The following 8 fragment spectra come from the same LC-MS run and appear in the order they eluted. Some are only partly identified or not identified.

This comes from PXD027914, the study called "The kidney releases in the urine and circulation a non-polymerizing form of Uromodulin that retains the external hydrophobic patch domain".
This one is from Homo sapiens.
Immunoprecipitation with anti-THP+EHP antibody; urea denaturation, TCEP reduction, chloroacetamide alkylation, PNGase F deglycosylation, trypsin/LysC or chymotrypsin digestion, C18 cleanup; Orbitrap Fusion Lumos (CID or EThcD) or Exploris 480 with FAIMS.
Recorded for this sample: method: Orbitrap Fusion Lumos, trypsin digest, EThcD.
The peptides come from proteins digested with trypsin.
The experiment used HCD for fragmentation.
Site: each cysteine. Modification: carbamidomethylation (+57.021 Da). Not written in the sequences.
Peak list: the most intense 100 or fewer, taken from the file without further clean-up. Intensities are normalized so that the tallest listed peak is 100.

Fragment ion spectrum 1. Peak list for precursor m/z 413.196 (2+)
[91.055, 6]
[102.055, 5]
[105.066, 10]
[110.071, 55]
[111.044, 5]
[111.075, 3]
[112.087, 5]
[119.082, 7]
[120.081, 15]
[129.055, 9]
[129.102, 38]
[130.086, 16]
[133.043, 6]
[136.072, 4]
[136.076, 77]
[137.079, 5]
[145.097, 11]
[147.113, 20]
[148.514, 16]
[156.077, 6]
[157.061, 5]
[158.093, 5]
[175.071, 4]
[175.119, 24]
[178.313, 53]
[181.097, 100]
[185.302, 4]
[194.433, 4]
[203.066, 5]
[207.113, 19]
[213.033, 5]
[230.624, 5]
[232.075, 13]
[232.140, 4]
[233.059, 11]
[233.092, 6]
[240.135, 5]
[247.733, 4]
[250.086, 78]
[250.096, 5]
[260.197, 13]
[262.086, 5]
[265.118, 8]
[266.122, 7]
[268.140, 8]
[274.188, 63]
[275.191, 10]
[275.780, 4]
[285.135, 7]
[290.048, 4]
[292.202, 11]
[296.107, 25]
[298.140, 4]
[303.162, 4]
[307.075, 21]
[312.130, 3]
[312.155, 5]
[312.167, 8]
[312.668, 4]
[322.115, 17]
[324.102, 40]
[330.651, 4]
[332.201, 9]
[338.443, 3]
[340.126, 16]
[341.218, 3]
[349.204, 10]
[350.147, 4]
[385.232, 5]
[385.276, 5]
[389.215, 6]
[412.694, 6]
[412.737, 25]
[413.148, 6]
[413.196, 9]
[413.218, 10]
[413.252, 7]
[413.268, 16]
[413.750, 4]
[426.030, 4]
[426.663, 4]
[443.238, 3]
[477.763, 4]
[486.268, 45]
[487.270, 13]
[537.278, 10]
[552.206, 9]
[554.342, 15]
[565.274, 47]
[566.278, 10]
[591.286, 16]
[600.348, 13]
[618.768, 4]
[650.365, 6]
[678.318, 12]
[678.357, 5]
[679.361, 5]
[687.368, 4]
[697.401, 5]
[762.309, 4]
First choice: SDHPDVR (prob. 95%)
Formula: C33H52N12O13
Calculated monoisotopic mass: 824.3777 Da
Matched intensity: 24%
Taxon: Homo sapiens
Residues whose order the peaks leave open: S1-D2
Fragment ions: 110.07 is imm. H | 111.08 is imm. H 13C | 112.09 is imm. R-NH3 | 158.09 is y1-NH3 | 175.07 is a2 | 175.12 is y1 | 203.07 is b2 | 274.19 is y2 | 275.19 is y2 13C | 303.16 is y5-H2O++ | 312.13 is a3 | 312.16 is internal-PDV | 312.17 is y5++ | 312.67 is y5++ 13C | 322.12 is b3-H2O | 340.13 is b3 | 350.15 is internal-DHP | 389.22 is y3 | 413.20 is parent++ | 486.27 is y4 | 487.27 is y4 13C | 552.21 is b5

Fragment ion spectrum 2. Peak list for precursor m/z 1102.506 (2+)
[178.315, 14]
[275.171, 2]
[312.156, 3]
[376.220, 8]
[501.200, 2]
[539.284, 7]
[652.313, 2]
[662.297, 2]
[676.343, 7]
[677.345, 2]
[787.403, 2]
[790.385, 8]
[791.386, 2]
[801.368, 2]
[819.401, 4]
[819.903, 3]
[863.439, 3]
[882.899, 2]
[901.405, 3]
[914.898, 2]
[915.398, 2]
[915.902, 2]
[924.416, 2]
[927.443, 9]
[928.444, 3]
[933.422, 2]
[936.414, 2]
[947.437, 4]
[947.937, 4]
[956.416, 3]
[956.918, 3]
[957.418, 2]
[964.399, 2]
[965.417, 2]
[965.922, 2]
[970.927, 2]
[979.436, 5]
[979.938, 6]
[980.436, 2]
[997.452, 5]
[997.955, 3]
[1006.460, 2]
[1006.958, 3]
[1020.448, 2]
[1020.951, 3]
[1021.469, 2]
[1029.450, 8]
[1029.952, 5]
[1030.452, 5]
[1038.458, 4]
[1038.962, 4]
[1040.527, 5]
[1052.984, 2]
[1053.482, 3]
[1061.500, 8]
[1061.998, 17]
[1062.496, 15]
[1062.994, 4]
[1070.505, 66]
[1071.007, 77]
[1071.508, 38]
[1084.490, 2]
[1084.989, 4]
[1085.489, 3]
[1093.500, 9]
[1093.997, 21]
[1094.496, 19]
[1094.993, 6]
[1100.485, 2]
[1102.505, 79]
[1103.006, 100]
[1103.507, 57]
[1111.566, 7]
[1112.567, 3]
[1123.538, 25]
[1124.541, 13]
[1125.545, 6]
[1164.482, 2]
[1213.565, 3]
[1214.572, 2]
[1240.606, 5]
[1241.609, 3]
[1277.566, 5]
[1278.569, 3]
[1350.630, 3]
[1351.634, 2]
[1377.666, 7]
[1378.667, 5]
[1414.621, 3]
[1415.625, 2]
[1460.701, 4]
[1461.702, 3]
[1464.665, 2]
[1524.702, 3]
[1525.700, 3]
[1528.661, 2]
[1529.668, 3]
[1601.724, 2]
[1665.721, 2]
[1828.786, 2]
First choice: VFSCSVM[Oxidation]HEALHNHYTQK (prob. 99%)
Formula: C95H142N28O29S2
Calculated monoisotopic mass: 2202.9939 Da
Matched intensity: 80%
Residues whose order the peaks leave open: V1-F2, S3-V6
Fragment ions: 275.17 is y2 | 376.22 is y3 | 539.28 is y4 | 662.30 is b6-H2O | 676.34 is y5 | 677.35 is y5 13C | 790.39 is y6 | 791.39 is y6 13C | 914.90 is b15++ | 915.40 is b15++ 13C | 915.90 is b15++ 13C2 | 927.44 is y7 | 928.44 is y7 13C | 947.44 is y16-CH4SO++ | 947.94 is y16-CH4SO++ 13C | 956.42 is b16-H2O++ | 956.92 is b16-H2O++ 13C | 957.42 is b16-H2O++ 13C2 | 964.40 is b8 | 965.42 is b16++ | 965.92 is b16++ 13C | 970.93 is y16-NH3++ | 979.44 is y16++ | 979.94 is y16++ 13C | 980.44 is y16++ 13C2 | 1020.45 is b17-H2O++ | 1020.95 is b17-H2O++ 13C | 1029.45 is b17++ | 1029.95 is b17++ 13C | 1030.45 is b17++ 13C2 | 1040.53 is y8 | 1070.51 is parent-CH4SO++ | 1071.01 is parent-CH4SO++ 13C | 1071.51 is parent-CH4SO++ 13C2 | 1093.50 is parent-H2O++ | 1094.00 is parent-NH3++ | 1094.50 is parent-NH3++ 13C | 1094.99 is parent-NH3++ 13C2 | 1100.49 is b10-CH4SO | 1102.51 is parent++ | 1103.01 is parent++ 13C | 1103.51 is parent++ 13C2 | 1111.57 is y9 | 1112.57 is y9 13C | 1164.48 is b10 | 1213.57 is b11-CH4SO | 1214.57 is b11-CH4SO 13C | 1240.61 is y10 | 1241.61 is y10 13C | 1277.57 is b11 | 1278.57 is b11 13C | 1350.63 is b12-CH4SO | 1351.63 is b12-CH4SO 13C | 1377.67 is y11 | 1378.67 is y11 13C | 1414.62 is b12 | 1415.63 is b12 13C | 1460.70 is y12-CH4SO | 1461.70 is y12-CH4SO 13C | 1464.67 is b13-CH4SO | 1524.70 is y12 | 1525.70 is y12 13C | 1528.66 is b13 | 1529.67 is b13 13C | 1601.72 is b14-CH4SO | 1665.72 is b14 | 1828.79 is b15

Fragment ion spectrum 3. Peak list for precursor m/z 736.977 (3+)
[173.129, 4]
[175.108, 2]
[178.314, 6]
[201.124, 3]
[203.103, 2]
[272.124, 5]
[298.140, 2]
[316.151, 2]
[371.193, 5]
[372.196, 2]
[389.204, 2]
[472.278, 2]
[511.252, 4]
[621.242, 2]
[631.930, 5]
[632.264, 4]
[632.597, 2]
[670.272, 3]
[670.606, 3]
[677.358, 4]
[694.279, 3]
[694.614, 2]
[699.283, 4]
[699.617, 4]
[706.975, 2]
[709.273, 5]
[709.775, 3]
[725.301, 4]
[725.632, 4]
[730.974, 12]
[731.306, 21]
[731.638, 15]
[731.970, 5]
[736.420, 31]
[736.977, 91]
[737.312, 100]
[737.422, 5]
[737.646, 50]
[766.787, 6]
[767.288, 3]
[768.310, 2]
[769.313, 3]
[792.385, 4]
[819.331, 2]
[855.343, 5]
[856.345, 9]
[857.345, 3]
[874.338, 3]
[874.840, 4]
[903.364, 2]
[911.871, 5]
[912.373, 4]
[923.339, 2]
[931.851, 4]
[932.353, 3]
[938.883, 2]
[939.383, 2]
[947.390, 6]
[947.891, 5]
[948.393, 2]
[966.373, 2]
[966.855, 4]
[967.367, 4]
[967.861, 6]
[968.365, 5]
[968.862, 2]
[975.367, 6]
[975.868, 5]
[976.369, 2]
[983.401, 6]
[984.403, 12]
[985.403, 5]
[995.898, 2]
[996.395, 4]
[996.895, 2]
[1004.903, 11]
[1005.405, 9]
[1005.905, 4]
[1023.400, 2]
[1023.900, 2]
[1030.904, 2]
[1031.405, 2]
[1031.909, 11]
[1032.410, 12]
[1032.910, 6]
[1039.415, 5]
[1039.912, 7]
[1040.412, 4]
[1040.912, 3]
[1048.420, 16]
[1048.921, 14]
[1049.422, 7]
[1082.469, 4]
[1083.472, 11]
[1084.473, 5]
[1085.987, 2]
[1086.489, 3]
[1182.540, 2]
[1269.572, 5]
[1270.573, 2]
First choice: LSDAGQYLCQAGDDSNSNKK and a calcium ion in place of two protons (+37.947 Da), position not fixed by the fragments (prob. 90%)
Taxon: Homo sapiens
Fragment ions: 173.13 is a2 | 201.12 is b2 | 298.14 is b3-H2O | 316.15 is b3 | 631.93 is y17+++ | 632.26 is y17+++ 13C | 632.60 is y17+++ 13C2 | 670.27 is y18+++ | 670.61 is y18+++ 13C | 677.36 is y6 | 699.28 is y19+++ | 699.62 is y19+++ 13C | 730.97 is parent-H2O+++ | 731.31 is parent-NH3+++ | 731.64 is parent-NH3+++ 13C | 731.97 is parent-NH3+++ 13C2 | 736.98 is parent+++ | 737.31 is parent+++ 13C | 737.65 is parent+++ 13C2 | 792.39 is y7 | 819.33 is y14++ | 903.36 is y16-NH3++ | 911.87 is y16++ | 912.37 is y16++ 13C | 938.88 is y17-NH3++ | 939.38 is y17-NH3++ 13C | 947.39 is y17++ | 947.89 is y17++ 13C | 948.39 is y17++ 13C2 | 995.90 is y18-H2O++ | 996.40 is y18-NH3++ | 996.90 is y18-NH3++ 13C | 1004.90 is y18++ | 1005.41 is y18++ 13C | 1005.91 is y18++ 13C2 | 1031.91 is b19++ | 1032.41 is b19++ 13C | 1032.91 is b19++ 13C2 | 1039.42 is y19-H2O++ | 1039.91 is y19-NH3++ | 1040.41 is y19-NH3++ 13C | 1040.91 is y19-NH3++ 13C2 | 1048.42 is y19++ | 1048.92 is y19++ 13C | 1049.42 is y19++ 13C2

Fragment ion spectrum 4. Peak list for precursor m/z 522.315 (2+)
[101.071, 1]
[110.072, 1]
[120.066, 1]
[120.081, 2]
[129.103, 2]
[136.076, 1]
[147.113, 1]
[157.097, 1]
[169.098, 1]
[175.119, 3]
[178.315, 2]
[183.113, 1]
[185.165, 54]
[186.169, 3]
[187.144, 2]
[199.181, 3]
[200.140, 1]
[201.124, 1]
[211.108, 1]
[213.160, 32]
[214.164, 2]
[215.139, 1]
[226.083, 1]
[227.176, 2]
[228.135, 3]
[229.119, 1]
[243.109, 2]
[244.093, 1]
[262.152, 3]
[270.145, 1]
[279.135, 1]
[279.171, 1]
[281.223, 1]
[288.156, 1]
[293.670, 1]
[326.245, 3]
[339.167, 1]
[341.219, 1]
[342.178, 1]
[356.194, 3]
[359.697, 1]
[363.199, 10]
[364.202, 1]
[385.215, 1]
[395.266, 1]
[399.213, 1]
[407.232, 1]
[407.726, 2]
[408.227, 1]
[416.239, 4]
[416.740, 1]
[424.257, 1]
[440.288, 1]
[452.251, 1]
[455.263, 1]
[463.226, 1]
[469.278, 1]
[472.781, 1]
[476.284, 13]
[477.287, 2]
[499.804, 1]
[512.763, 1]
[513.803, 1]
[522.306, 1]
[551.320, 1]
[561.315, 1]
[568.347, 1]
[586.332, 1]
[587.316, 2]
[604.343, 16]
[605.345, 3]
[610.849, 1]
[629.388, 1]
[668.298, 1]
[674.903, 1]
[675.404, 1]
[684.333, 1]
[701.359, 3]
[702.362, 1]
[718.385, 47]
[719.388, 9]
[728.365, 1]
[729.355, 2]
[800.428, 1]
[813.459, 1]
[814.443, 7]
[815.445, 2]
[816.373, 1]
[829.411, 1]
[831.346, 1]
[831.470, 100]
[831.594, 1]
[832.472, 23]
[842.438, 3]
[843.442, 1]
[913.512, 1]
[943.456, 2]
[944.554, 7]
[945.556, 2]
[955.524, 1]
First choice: VILNQLTSR (prob. 99%)
Formula: C45H82N14O14
Calculated monoisotopic mass: 1042.6135 Da
Matched intensity: 89%
Taxon: Homo sapiens
Residues whose order the peaks leave open: none
Fragment ions: 101.07 is imm. Q | 175.12 is y1 | 185.17 is a2 | 186.17 is a2 13C | 187.14 is internal-LT-CO | 199.18 is internal-IL-CO | 200.14 is internal-LN-CO | 213.16 is b2 | 214.16 is b2 13C | 215.14 is internal-LT | 227.18 is internal-IL | 228.14 is internal-LN | 243.11 is internal-NQ | 262.15 is y2 | 293.67 is y5-H2O++ | 326.25 is b3 | 341.22 is internal-ILN | 356.19 is internal-LNQ | 359.70 is y6++ | 363.20 is y3 | 364.20 is y3 13C | 407.23 is y7-H2O++ | 407.73 is y7-NH3++ | 408.23 is y7-NH3++ 13C | 416.24 is y7++ | 416.74 is y7++ 13C | 440.29 is b4 | 469.28 is internal-ILNQ | 472.78 is y8++ | 476.28 is y4 | 477.29 is y4 13C | 513.80 is parent-NH3++ | 551.32 is b5-NH3 | 568.35 is b5 | 586.33 is y5-H2O | 587.32 is y5-NH3 | 604.34 is y5 | 605.35 is y5 13C | 701.36 is y6-NH3 | 702.36 is y6-NH3 13C | 718.39 is y6 | 719.39 is y6 13C | 813.46 is y7-H2O | 814.44 is y7-NH3 | 815.45 is y7-NH3 13C | 831.47 is y7 | 832.47 is y7 13C | 944.55 is y8 | 945.56 is y8 13C

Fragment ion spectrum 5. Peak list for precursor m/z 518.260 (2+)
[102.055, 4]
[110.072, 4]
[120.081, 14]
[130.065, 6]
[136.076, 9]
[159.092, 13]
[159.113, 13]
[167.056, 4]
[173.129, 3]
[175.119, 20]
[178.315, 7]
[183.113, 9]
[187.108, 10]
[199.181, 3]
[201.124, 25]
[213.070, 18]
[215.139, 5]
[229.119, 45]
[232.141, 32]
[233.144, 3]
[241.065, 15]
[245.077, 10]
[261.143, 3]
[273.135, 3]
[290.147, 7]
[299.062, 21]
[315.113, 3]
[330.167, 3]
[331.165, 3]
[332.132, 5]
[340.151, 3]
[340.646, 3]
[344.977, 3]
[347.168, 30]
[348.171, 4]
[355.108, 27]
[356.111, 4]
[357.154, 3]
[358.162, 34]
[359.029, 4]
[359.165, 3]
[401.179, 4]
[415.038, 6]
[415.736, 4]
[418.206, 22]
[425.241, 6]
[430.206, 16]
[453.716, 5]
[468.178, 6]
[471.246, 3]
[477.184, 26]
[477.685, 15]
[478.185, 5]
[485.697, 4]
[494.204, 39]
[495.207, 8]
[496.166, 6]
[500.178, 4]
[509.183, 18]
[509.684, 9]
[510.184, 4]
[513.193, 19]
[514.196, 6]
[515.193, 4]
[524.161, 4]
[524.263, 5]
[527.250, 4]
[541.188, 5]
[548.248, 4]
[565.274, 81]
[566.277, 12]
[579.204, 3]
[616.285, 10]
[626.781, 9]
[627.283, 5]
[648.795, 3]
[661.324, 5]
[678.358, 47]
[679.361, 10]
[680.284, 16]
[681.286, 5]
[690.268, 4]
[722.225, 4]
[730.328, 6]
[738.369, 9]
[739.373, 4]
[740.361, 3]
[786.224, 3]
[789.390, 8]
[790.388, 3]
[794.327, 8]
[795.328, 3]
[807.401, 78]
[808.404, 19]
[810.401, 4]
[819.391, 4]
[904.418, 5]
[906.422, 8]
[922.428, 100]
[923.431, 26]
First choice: IDELFQDR (prob. 99%)
Formula: C45H70N12O16
Calculated monoisotopic mass: 1034.5033 Da
Matched intensity: 49%
Taxon: Homo sapiens
Residues whose order the peaks leave open: none
Fragment ions: 102.06 is imm. E | 120.08 is imm. F | 175.12 is y1 | 201.12 is a2 | 229.12 is b2 | 245.08 is internal-DE | 290.15 is y2 | 330.17 is a3 | 340.15 is b3-H2O | 358.16 is b3 | 359.17 is b3 13C | 401.18 is y3-NH3 | 418.21 is y3 | 471.25 is b4 | 548.25 is y4-NH3 | 565.27 is y4 | 566.28 is y4 13C | 678.36 is y5 | 679.36 is y5 13C | 789.39 is y6-H2O | 790.39 is y6-H2O 13C | 807.40 is y6 | 808.40 is y6 13C | 904.42 is y7-H2O | 922.43 is y7 | 923.43 is y7 13C

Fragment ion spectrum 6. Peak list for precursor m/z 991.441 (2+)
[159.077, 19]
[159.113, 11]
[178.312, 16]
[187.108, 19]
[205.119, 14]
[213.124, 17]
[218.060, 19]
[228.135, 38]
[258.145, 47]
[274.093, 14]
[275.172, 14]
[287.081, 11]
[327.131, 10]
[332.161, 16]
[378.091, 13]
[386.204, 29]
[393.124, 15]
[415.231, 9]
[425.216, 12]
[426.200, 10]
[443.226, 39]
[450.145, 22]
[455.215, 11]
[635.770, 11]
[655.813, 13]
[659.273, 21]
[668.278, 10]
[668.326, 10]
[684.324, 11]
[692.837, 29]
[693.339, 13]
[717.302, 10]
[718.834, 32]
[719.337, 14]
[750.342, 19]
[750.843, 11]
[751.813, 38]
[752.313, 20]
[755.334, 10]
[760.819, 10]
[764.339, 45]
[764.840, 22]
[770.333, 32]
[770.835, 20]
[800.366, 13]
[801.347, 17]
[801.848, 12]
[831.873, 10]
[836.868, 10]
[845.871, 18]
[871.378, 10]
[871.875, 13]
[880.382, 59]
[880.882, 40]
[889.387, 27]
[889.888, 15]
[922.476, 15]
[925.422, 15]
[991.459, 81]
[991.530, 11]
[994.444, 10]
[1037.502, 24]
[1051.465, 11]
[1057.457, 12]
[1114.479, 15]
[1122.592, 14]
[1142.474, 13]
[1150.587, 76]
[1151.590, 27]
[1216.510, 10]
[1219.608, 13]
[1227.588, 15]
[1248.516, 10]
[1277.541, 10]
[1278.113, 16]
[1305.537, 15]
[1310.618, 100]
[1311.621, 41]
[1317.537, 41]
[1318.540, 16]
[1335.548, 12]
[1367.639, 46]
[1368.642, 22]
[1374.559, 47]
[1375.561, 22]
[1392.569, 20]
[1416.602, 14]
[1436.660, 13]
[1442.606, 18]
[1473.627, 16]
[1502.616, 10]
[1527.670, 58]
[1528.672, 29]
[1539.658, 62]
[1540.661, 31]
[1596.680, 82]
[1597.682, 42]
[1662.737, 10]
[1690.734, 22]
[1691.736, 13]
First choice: SAVQGPPERDLCGCYSVS (prob. 99%)
Formula: C81H128N24O30S2
Calculated monoisotopic mass: 1980.8670 Da
Matched intensity: 59%
Residues whose order the peaks leave open: S1-A2, P7-E8, V17-S18
Fragment ions: 159.08 is b2 | 187.11 is y2-H2O | 205.12 is y2 | 218.06 is internal-CG | 228.14 is internal-VQ | 258.15 is b3 | 378.09 is internal-CGC | 386.20 is b4 | 415.23 is a5 | 425.22 is b5-H2O | 426.20 is b5-NH3 | 443.23 is b5 | 455.22 is y4 | 655.81 is b12++ | 684.32 is b13++ | 755.33 is b14-H2O++ | 764.34 is b14++ | 764.84 is b14++ 13C | 770.33 is y13++ | 770.84 is y13++ 13C | 836.87 is b15-H2O++ | 845.87 is b15++ | 880.38 is b16-H2O++ | 880.88 is b16-H2O++ 13C | 889.39 is b16++ | 889.89 is b16++ 13C | 922.48 is b9 | 1037.50 is b10 | 1122.59 is a11 | 1150.59 is b11 | 1151.59 is b11 13C | 1216.51 is y10 | 1310.62 is b12 | 1311.62 is b12 13C | 1367.64 is b13 | 1368.64 is b13 13C | 1442.61 is y12 | 1527.67 is b14 | 1528.67 is b14 13C | 1539.66 is y13 | 1540.66 is y13 13C | 1596.68 is y14 | 1597.68 is y14 13C | 1662.74 is a15 | 1690.73 is b15 | 1691.74 is b15 13C

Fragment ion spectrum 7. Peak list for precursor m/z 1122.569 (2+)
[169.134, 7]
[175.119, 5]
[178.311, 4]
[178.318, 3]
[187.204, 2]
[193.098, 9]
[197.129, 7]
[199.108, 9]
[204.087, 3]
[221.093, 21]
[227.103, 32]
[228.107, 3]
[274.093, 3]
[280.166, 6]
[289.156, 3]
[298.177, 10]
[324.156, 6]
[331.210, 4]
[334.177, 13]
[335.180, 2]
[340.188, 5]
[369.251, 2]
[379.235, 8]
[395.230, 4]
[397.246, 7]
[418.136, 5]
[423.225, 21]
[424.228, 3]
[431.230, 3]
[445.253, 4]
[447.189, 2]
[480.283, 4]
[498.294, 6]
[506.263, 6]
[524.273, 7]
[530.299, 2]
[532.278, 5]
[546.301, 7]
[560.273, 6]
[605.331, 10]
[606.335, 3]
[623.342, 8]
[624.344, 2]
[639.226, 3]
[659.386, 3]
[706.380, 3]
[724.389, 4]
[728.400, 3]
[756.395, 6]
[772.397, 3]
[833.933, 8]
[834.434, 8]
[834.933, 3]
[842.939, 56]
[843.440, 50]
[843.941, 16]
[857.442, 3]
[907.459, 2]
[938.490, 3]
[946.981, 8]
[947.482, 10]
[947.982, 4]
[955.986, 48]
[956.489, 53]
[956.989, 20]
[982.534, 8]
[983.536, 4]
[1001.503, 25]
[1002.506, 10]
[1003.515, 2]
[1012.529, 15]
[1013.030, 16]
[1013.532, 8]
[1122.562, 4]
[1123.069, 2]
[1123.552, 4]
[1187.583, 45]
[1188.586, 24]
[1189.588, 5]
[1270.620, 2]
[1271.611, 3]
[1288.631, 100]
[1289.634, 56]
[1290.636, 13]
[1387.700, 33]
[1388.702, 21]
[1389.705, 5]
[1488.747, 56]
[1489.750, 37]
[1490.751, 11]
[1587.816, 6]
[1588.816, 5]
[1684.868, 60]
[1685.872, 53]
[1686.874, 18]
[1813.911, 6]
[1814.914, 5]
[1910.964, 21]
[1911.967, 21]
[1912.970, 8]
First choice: GYLPEPVTVTWN[Ammonia-loss]SGTLTNGVR (prob. 70%); anything else (prob. 30%)
Fragment ions: 169.13 is internal-PV-CO | 175.12 is y1 | 193.10 is a2 | 197.13 is internal-PV | 199.11 is internal-PE-CO | 221.09 is b2 | 227.10 is internal-PE | 228.11 is internal-PE 13C | 280.17 is internal-PVT-H2O | 298.18 is internal-PVT | 324.16 is internal-PEP | 331.21 is y3 | 334.18 is b3 | 335.18 is b3 13C | 340.19 is internal-LPE | 397.25 is internal-PVTV | 423.23 is internal-PEPV | 424.23 is internal-PEPV 13C | 431.23 is b4 | 445.25 is y4 | 498.29 is internal-PVTVT | 524.27 is internal-PEPVT | 532.28 is a5 | 546.30 is y5 | 560.27 is b5 | 623.34 is internal-PEPVTV | 624.34 is internal-PEPVTV 13C | 659.39 is y6 | 728.40 is a7 | 756.40 is b7 | 833.93 is y16-H2O++ | 834.43 is y16-H2O++ 13C | 834.93 is y16-H2O++ 13C2 | 842.94 is y16++ | 843.44 is y16++ 13C | 843.94 is y16++ 13C2 | 857.44 is b8 | 907.46 is y17++ | 946.98 is y18-H2O++ | 947.48 is y18-NH3++ | 947.98 is y18-NH3++ 13C | 955.99 is y18++ | 956.49 is y18++ 13C | 956.99 is y18++ 13C2 | 1001.50 is y10 | 1002.51 is y10 13C | 1003.52 is y10 13C2 | 1012.53 is y19++ | 1013.03 is y19++ 13C | 1013.53 is y19++ 13C2 | 1187.58 is y11 | 1188.59 is y11 13C | 1189.59 is y11 13C2 | 1270.62 is y12-H2O | 1271.61 is y12-NH3 | 1288.63 is y12 | 1289.63 is y12 13C | 1290.64 is y12 13C2 | 1387.70 is y13 | 1388.70 is y13 13C | 1389.71 is y13 13C2 | 1488.75 is y14 | 1489.75 is y14 13C | 1490.75 is y14 13C2 | 1587.82 is y15 | 1588.82 is y15 13C | 1684.87 is y16 | 1685.87 is y16 13C | 1686.87 is y16 13C2 | 1813.91 is y17 | 1814.91 is y17 13C | 1910.96 is y18 | 1911.97 is y18 13C | 1912.97 is y18 13C2

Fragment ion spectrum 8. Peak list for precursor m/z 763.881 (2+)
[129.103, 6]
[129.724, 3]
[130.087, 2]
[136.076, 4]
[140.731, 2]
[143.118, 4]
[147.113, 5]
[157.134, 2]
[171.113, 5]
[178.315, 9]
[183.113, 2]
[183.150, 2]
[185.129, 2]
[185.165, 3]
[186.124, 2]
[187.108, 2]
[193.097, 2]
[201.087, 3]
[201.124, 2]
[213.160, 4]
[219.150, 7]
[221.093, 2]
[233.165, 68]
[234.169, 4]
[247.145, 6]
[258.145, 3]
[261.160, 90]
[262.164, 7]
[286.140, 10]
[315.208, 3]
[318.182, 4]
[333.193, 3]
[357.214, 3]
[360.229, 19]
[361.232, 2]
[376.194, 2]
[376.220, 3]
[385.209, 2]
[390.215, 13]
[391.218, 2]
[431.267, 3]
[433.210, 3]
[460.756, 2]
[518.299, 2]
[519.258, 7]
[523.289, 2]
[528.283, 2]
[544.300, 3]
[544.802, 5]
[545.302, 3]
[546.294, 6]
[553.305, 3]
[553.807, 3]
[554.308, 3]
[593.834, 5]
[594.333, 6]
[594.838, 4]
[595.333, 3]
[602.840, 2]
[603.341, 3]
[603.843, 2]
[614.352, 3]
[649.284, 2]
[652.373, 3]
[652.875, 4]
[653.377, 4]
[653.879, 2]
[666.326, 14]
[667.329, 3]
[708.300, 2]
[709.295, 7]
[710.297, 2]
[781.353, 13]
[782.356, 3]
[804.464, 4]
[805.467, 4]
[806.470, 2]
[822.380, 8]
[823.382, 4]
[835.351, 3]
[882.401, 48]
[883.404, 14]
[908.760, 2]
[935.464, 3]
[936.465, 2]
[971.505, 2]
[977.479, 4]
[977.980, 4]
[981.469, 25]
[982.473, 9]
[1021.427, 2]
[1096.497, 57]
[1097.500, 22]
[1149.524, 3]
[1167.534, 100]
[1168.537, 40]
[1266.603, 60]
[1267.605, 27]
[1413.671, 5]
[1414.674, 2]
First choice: LFVADVTDFEGWK (prob. 99%)
Formula: C73H103N15O21
Calculated monoisotopic mass: 1525.7453 Da
Matched intensity: 81%
Taxon: Homo sapiens
Residues whose order the peaks leave open: none
Fragment ions: 129.10 is y1-H2O | 130.09 is y1-NH3 | 143.12 is internal-VA-CO | 147.11 is y1 | 171.11 is internal-VA | 183.11 is internal-VT-H2O | 201.12 is internal-VT | 219.15 is internal-FV-CO | 233.17 is a2 | 234.17 is a2 13C | 247.15 is internal-FV | 261.16 is b2 | 262.16 is b2 13C | 286.14 is internal-VAD | 318.18 is internal-FVA | 333.19 is y2 | 360.23 is b3 | 361.23 is b3 13C | 385.21 is internal-VADV | 390.22 is y3 | 391.22 is y3 13C | 431.27 is b4 | 433.21 is internal-FVAD | 518.30 is a5 | 519.26 is y4 | 528.28 is b5-H2O | 546.29 is b5 | 666.33 is y5 | 667.33 is y5 13C | 781.35 is y6 | 782.36 is y6 13C | 882.40 is y7 | 883.40 is y7 13C | 981.47 is y8 | 982.47 is y8 13C | 1096.50 is y9 | 1097.50 is y9 13C | 1149.52 is y10-H2O | 1167.53 is y10 | 1168.54 is y10 13C | 1266.60 is y11 | 1267.61 is y11 13C | 1413.67 is y12 | 1414.67 is y12 13C